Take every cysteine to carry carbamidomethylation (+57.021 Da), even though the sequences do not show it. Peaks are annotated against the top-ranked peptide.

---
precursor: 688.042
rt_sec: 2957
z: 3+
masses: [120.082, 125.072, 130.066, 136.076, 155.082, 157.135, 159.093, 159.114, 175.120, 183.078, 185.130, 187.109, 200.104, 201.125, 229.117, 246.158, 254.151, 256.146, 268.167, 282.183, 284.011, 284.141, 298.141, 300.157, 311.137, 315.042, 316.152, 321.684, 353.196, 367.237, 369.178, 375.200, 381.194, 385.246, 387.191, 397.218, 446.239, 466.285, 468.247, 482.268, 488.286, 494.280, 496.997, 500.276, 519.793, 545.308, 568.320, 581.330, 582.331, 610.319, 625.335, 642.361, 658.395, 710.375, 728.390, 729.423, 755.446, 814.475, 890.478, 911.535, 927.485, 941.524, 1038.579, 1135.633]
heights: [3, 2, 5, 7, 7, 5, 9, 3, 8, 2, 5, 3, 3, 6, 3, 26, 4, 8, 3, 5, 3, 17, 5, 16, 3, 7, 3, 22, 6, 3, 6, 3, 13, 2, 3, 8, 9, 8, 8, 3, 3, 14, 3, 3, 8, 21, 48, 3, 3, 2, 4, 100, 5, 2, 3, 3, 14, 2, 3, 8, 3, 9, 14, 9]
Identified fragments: 642.36 (y6), 568.32 (y10(2+)), 246.16 (y2), 321.68 (y6(2+)), 545.31 (y5), 284.14 (int(PW)), 300.16 (b3), 755.45 (y7), 1038.58 (y9), 494.28 (int(PPWL)), 381.19 (int(PPW)), 1135.63 (y10), 159.09 (immonium W), 941.52 (y8), 519.79 (y9(2+)), 468.25 (int(PGLEA)), 175.12 (y1), 256.15 (int(PW-28)), 155.08 (int(PG)), 201.13 (int(LS)), 298.14 (int(N[Deamidated]LS-18)), 185.13 (b2), 157.14 (a2), 625.34 (y6-17), 488.29 (y4), 200.10 (int(AQ)), 316.15 (int(N[Deamidated]LS)), 728.39 (b7), 482.27 (b5-18), 268.17 (int(LPG)), 375.20 (y3), 500.28 (b5), 187.11 (int(SV)), 927.49 (b9), 387.19 (int(AN[Deamidated]LS)), 581.33 (b6-18), 159.11 (int(SV-28)), 710.38 (b7-18)
Likeliest peptide: LAN[Deamidated]LSVEAQPPWLPGLEAR
Estimated confidence: very high, 98%
Explained intensity: 79% | Cleavages seen: 14 of 18 | Species: Homo sapiens | Residues the ladder does not order: L1-A2, L4-S5, V6-E7, A8-Q9

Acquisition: Sample origin: Homo sapiens. Fragmentation by HCD.